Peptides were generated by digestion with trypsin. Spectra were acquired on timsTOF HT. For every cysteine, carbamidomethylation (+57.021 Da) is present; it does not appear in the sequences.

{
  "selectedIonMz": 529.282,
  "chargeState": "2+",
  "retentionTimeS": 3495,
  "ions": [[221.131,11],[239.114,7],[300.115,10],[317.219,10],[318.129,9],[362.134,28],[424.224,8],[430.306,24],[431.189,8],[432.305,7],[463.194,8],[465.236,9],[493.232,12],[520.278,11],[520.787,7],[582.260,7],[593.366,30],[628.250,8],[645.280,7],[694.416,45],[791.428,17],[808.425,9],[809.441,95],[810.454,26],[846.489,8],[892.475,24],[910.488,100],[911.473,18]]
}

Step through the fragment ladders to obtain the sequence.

With m/z 529.282 and charge 2+, the precursor has a neutral mass of 1056.549 Da.

The y ions, taken from the C-terminus, build up from water plus a proton (19.018):
y 317.219: +298.201 = a gap that this step does not resolve
y 430.306: +113.087 = L/I
y 593.366: +163.060 = Y
y 694.416: +101.050 = T
y 809.441: +115.025 = D
y 910.488: +101.047 = T
Subtracting the last y ion from MH+: 147.07 = F

These singly charged ions give only part of the sequence: FTDTYL<gap 298.201>. I and L are not distinguished.

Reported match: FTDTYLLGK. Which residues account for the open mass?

298.201 = LGK (calculated 298.200)
Peptide mass: 1056.549 Da (calculated).

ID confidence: firm
Fragment matches:
- y8, 910.488
- y7, 809.441
- y6, 694.416
- y5, 593.366
- y8-H2O, 892.475
- y4, 430.306
- y7-H2O, 791.428
- int. DTYL, 493.232
- parent-H2O 2+, 520.278
- a2, 221.131
- y3, 317.219
- int. TDT, 318.129
- b5, 628.250